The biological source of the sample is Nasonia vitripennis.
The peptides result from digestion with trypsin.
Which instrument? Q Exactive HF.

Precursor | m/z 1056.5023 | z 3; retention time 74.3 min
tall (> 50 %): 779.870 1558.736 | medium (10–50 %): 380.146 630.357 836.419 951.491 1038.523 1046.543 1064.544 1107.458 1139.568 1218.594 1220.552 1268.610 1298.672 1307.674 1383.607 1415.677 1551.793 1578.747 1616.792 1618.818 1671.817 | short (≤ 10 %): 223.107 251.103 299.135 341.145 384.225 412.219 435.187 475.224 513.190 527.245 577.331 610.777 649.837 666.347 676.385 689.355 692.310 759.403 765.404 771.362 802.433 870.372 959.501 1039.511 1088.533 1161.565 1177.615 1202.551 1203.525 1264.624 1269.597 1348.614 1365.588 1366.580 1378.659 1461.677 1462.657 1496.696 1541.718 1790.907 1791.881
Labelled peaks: y5 (630.357); y6 (759.403); y9 (1046.543); y10 (1161.565); y11 (1218.594); y13 (1461.677); y14 (1558.736); y14++ (779.870); y15 (1671.817); y15++ (836.419); y19++ (1088.533); y24++ (1378.659); b3 (299.135); b4 (412.219); b5 (527.245); b10 (1107.458); b11 (1220.552); b12 (1383.607); b13 (1496.696); y14-NH3 (1541.718); y14-NH3++ (771.362); b11-NH3 (1203.525); b12-H2O (1365.588); b12-NH3 (1366.580); a4 (384.225); int. PNE (341.145); int. TYD (380.146); int. PNEGD (513.190)
ID: SPNIDNSTYDLYILPNEGDSSIEPETKR (confidence 0.98)
Theoretical neutral mass: 3166.4942 Da; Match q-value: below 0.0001; Protein match: Coatomer subunit alpha (A0A7M7H8T3); Species: Nasonia vitripennis; Observed mass: 3166.485 Da; Residues whose order the peaks leave open: S1-N3, N6-Y9, N16-E17, S20-I22, P24-R28
Further peaks fit a co-eluting peptide: VGDYVYFETSSTSPYQIR, charge 2, m/z 1056.50; its peaks: b4 (435.187); y8 (951.491); y9 (1038.523); y10 (1139.568); y11 (1268.610); y12 (1415.677); y13 (1578.747)